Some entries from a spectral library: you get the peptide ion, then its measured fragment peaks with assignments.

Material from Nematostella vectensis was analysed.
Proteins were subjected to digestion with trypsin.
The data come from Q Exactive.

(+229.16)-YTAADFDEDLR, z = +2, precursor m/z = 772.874
<p m="102.0549" h="20"/> [E immonium] <p m="110.0711" h="32"/> <p m="112.0868" h="33"/> [R-NH3 immonium] <p m="115.0864" h="22"/> <p m="116.0703" h="21"/> <p m="120.0805" h="67"/> [F immonium] <p m="133.0426" h="10"/> <p m="136.0753" h="12"/> [Y immonium] <p m="140.0465" h="17"/> <p m="156.1125" h="38"/>
<p m="158.0917" h="67"/> [y1-NH3] <p m="158.1352" h="14"/> <p m="173.0913" h="11"/> [int. TA] <p m="175.1182" h="272"/> [y1] <p m="176.1588" h="49"/> <p m="188.1588" h="47"/> <p m="201.1225" h="25"/> [int. DL-CO] <p m="229.1173" h="11"/> [int. DL] <p m="230.1692" h="379"/> [tag ion] <p m="245.0760" h="27"/> [int. DE]
<p m="248.1795" h="19"/> <p m="253.1646" h="11"/> <p m="263.1014" h="28"/> [int. DF] <p m="271.1752" h="76"/> [y2-NH3] <p m="288.2016" h="999"/> [y2] <p m="298.1861" h="13"/> <p m="360.1014" h="22"/> [int. DED] <p m="365.2369" h="81"/> [a1] <p m="376.2734" h="21"/> <p m="378.1281" h="12"/> [int. DFD]
<p m="386.2014" h="15"/> [y3-NH3] <p m="393.2319" h="150"/> [b1] <p m="403.2281" h="44"/> [y3] <p m="450.2533" h="18"/> <p m="466.2843" h="23"/> [a2] <p m="494.2792" h="88"/> [b2] <p m="507.1697" h="16"/> [int. DFDE] <p m="521.2908" h="12"/> <p m="532.2704" h="135"/> [y4] <p m="537.3211" h="21"/> [a3]
<p m="565.3159" h="99"/> [b3] <p m="608.3580" h="14"/> [a4] <p m="636.3528" h="85"/> [b4] <p m="647.2955" h="12"/> [y5] <p m="750.8585" h="12"/> <p m="763.8641" h="15"/> [parent-H2O 2+] <p m="794.3638" h="154"/> [y6] <p m="898.4456" h="41"/> [b6] <p m="909.3889" h="23"/> [y7] <p m="980.4277" h="22"/> [y8]
<p m="1013.4736" h="135"/> [b7] <p m="1051.4641" h="35"/> [y9] <p m="1142.5168" h="35"/> [b8] <p m="1152.5116" h="72"/> [y10] <p m="1185.5566" h="11"/> <p m="1239.5359" h="16"/> [b9-H2O] <p m="1257.5420" h="215"/> [b9] <p m="1315.5760" h="34"/> <p m="1369.5905" h="29"/> <p m="1386.6110" h="67"/>
<p m="1387.6083" h="184"/> <p m="1501.7505" h="260"/>
Conf.: 0.99

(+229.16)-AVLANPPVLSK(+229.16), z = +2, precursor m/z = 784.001
<p m="158.1353" h="11"/> <p m="169.1327" h="12"/> [int. PV-CO] <p m="176.1586" h="50"/> <p m="184.1070" h="13"/> <p m="188.1586" h="29"/> <p m="197.1275" h="16"/> [int. PV] <p m="230.1689" h="332"/> [tag ion] <p m="266.1848" h="12"/> <p m="273.2107" h="100"/> [a1] <p m="294.1794" h="44"/> [int. PPV]
<p m="301.2054" h="362"/> [b1] <p m="372.2786" h="127"/> [a2] <p m="376.2736" h="132"/> [y1] <p m="379.2681" h="15"/> <p m="386.7584" h="17"/> [y5 2+] <p m="399.2935" h="12"/> <p m="400.2734" h="499"/> [b2] <p m="407.2630" h="43"/> [int. PPVL] <p m="463.3053" h="209"/> [y2] <p m="485.3624" h="56"/> [a3]
<p m="494.2943" h="24"/> [int. PPVLS] <p m="512.3057" h="17"/> <p m="513.3568" h="430"/> [b3] <p m="556.3992" h="33"/> [a4] <p m="576.3884" h="188"/> [y3] <p m="584.3934" h="416"/> [b4] <p m="640.3994" h="15"/> <p m="653.4144" h="27"/> <p m="670.4412" h="104"/> [a5] <p m="675.4563" h="33"/> [y4]
<p m="694.4116" h="10"/> <p m="698.4354" h="574"/> [b5] <p m="711.4355" h="34"/> <p m="712.4327" h="91"/> <p m="761.4877" h="13"/> <p m="772.5081" h="215"/> [y5] <p m="774.9943" h="16"/> [parent-H2O 2+] <p m="795.4875" h="44"/> [b6] <p m="851.5504" h="39"/> [y6-H2O] <p m="868.5590" h="12"/>
<p m="869.5604" h="999"/> [y6] <p m="965.5924" h="12"/> [y7-H2O] <p m="966.5768" h="32"/> [y7-NH3] <p m="983.6027" h="149"/> [y7] <p m="991.6064" h="24"/> [b8] <p m="994.5706" h="28"/> <p m="1054.6399" h="115"/> [y8] <p m="1065.6069" h="21"/> <p m="1104.6915" h="20"/> [b9] <p m="1167.7240" h="77"/> [y9]
<p m="1178.6920" h="10"/> <p m="1266.7924" h="33"/> [y10] <p m="1337.8282" h="21"/> <p m="1391.8436" h="14"/> <p m="1408.8662" h="44"/> <p m="1409.8627" h="115"/> <p m="1549.9633" h="135"/>
Conf.: 0.99

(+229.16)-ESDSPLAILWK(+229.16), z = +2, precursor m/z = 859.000
<p m="100.1023" h="23"/> <p m="110.0711" h="26"/> <p m="133.0602" h="27"/> <p m="158.1353" h="39"/> <p m="159.0909" h="96"/> [W immonium] <p m="175.1182" h="23"/> <p m="176.1588" h="116"/> <p m="183.1484" h="23"/> [int. PL-CO] <p m="185.1637" h="24"/> <p m="188.1587" h="70"/>
<p m="211.1431" h="23"/> [int. PL] <p m="230.1690" h="742"/> [tag ion] <p m="248.1795" h="27"/> <p m="282.1797" h="54"/> [int. PLA] <p m="331.2161" h="159"/> [a1] <p m="359.2110" h="299"/> [b1] <p m="364.1748" h="26"/> <p m="367.2687" h="23"/> <p m="369.2110" h="45"/> [int. SPLA] <p m="373.1799" h="44"/>
<p m="376.2739" h="559"/> [y1] <p m="395.2635" h="47"/> [int. PLAI] <p m="405.2247" h="33"/> <p m="418.2482" h="34"/> [a2] <p m="429.7222" h="41"/> <p m="446.2427" h="95"/> [b2] <p m="463.2700" h="27"/> <p m="482.2953" h="39"/> <p m="489.2844" h="58"/> <p m="508.3467" h="24"/> [int. PLAIL]
<p m="518.3091" h="26"/> <p m="543.2583" h="26"/> [b3-H2O] <p m="560.2658" h="24"/> <p m="562.3522" h="600"/> [y2] <p m="571.2690" h="25"/> <p m="620.3060" h="65"/> [a4] <p m="630.2902" h="48"/> [b4-H2O] <p m="648.3006" h="327"/> [b4] <p m="675.4357" h="507"/> [y3] <p m="683.3533" h="27"/>
<p m="727.3400" h="27"/> [b5-H2O] <p m="745.3517" h="36"/> [b5] <p m="788.5193" h="200"/> [y4] <p m="830.4417" h="89"/> <p m="901.4788" h="82"/> [a7] <p m="911.4628" h="23"/> [b7-H2O] <p m="929.4727" h="616"/> [b7] <p m="972.6398" h="41"/> [y6] <p m="988.5657" h="33"/> <p m="1014.5608" h="53"/> [a8]
<p m="1042.5566" h="422"/> [b8] <p m="1069.6924" h="232"/> [y7] <p m="1121.5310" h="999"/> <p m="1155.6401" h="261"/> [b9] <p m="1156.7263" h="267"/> [y8] <p m="1271.7512" h="34"/> [y9] <p m="1341.7177" h="50"/> [b10] <p m="1358.7819" h="86"/> [y10] <p m="1487.8258" h="50"/> <p m="1541.8441" h="47"/>
<p m="1558.8605" h="112"/> <p m="1559.8572" h="371"/> <p m="1686.9764" h="40"/> <p m="1698.9730" h="132"/>
Conf.: 0.99

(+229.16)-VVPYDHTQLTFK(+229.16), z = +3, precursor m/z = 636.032
<p m="110.0712" h="999"/> [H immonium] <p m="119.0814" h="36"/> <p m="120.0806" h="20"/> [F immonium] <p m="176.1591" h="35"/> <p m="188.1590" h="21"/> <p m="193.1077" h="28"/> <p m="221.1027" h="40"/> [int. HT-H2O] <p m="225.0975" h="43"/> [int. DH-CO] <p m="230.1129" h="87"/> [int. TQ] <p m="230.1694" h="270"/> [tag ion]
<p m="236.0660" h="22"/> <p m="239.1131" h="51"/> [int. HT] <p m="248.1800" h="27"/> <p m="253.0922" h="42"/> [int. DH] <p m="301.2427" h="68"/> [a1] <p m="329.2375" h="209"/> [b1] <p m="376.1492" h="59"/> [int. PYD] <p m="376.2745" h="225"/> [y1] <p m="400.3107" h="34"/> [a2] <p m="428.3059" h="379"/> [b2]
<p m="511.7803" h="35"/> <p m="513.2081" h="25"/> [int. PYDH] <p m="523.3425" h="263"/> [y2] <p m="525.3580" h="19"/> [b3] <p m="623.3868" h="20"/> <p m="624.0240" h="30"/> <p m="624.3911" h="424"/> [y3] <p m="660.4249" h="36"/> [a4] <p m="688.4207" h="73"/> [b4] <p m="705.4473" h="29"/>
<p m="719.4623" h="21"/> [y4-H2O] <p m="737.4734" h="305"/> [y4] <p m="802.4459" h="27"/> <p m="803.4469" h="653"/> [b5] <p m="847.5195" h="30"/> [y5-H2O] <p m="848.5063" h="82"/> [y5-NH3] <p m="865.5324" h="142"/> [y5] <p m="894.5004" h="28"/> <p m="912.5121" h="93"/> [a6] <p m="922.4958" h="27"/> [b6-H2O]
<p m="940.5063" h="311"/> [b6] <p m="966.5781" h="111"/> [y6] <p m="977.5381" h="31"/> <p m="995.5484" h="97"/> <p m="1005.5334" h="39"/> <p m="1013.5601" h="58"/> <p m="1023.5438" h="259"/> [b7-H2O] <p m="1040.5698" h="101"/> <p m="1058.5797" h="58"/> <p m="1085.6272" h="60"/> [y7-H2O]
<p m="1103.6385" h="28"/> [y7] <p m="1123.6049" h="53"/> <p m="1133.5894" h="21"/> <p m="1141.6168" h="27"/> [a8] <p m="1151.6014" h="119"/> [b8-H2O] <p m="1169.6122" h="93"/> [b8] <p m="1270.7789" h="60"/> <p m="1282.6932" h="27"/> [b9] <p m="1365.7317" h="27"/> [b10-H2O] <p m="1460.7677" h="38"/> [y10-H2O]
<p m="1478.7794" h="33"/> [y10] <p m="1748.9595" h="20"/> <p m="1853.0328" h="19"/> <p m="1888.0680" h="117"/>
Conf.: 0.99

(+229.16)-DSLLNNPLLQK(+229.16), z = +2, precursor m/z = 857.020
<p m="101.0710" h="41"/> [Q immonium] <p m="102.0551" h="30"/> <p m="110.0713" h="143"/> <p m="120.0807" h="130"/> <p m="136.0754" h="108"/> <p m="140.0467" h="72"/> <p m="158.1359" h="54"/> <p m="169.1333" h="44"/> <p m="175.1186" h="144"/> <p m="176.1591" h="128"/>
<p m="183.1485" h="53"/> [int. PL-CO] <p m="188.1591" h="111"/> <p m="211.1435" h="50"/> [int. PL] <p m="227.1022" h="43"/> <p m="230.1696" h="999"/> [tag ion] <p m="248.1801" h="131"/> <p m="273.2121" h="56"/> <p m="324.2286" h="32"/> [int. PLL] <p m="329.2379" h="43"/> <p m="343.2539" h="52"/>
<p m="345.1963" h="246"/> [b1] <p m="376.2749" h="488"/> [y1] <p m="404.2327" h="72"/> [a2] <p m="432.2283" h="270"/> [b2] <p m="443.7455" h="61"/> <p m="460.2227" h="57"/> <p m="487.3062" h="72"/> [y2-NH3] <p m="504.3333" h="351"/> [y2] <p m="517.3182" h="157"/> [a3] <p m="527.3024" h="35"/> [b3-H2O]
<p m="545.3122" h="365"/> [b3] <p m="586.4125" h="42"/> <p m="589.2925" h="244"/> <p m="605.3487" h="36"/> <p m="617.4173" h="246"/> [y3] <p m="630.4002" h="68"/> [a4] <p m="658.3963" h="308"/> [b4] <p m="706.3965" h="34"/> <p m="730.5000" h="84"/> [y4] <p m="744.4460" h="50"/> [a5]
<p m="772.4380" h="323"/> [b5] <p m="827.5526" h="565"/> [y5] <p m="834.5080" h="34"/> <p m="841.4543" h="39"/> <p m="848.0162" h="81"/> [parent-H2O 2+] <p m="869.4558" h="52"/> [b6-NH3] <p m="886.4811" h="510"/> [b6] <p m="924.5734" h="32"/> [y6-NH3] <p m="941.5963" h="153"/> [y6] <p m="983.5391" h="58"/> [b7]
<p m="1055.6376" h="176"/> [y7] <p m="1066.6038" h="31"/> <p m="1068.6278" h="61"/> [a8] <p m="1079.5928" h="41"/> [b8-NH3] <p m="1096.6166" h="176"/> [b8] <p m="1168.7260" h="99"/> [y8] <p m="1209.7032" h="127"/> [b9] <p m="1337.7648" h="55"/> [b10] <p m="1368.8444" h="70"/> [y10] <p m="1483.8632" h="39"/>
<p m="1537.8793" h="84"/> <p m="1554.9049" h="130"/> <p m="1555.9047" h="281"/> <p m="1695.9994" h="338"/>
Conf.: 0.99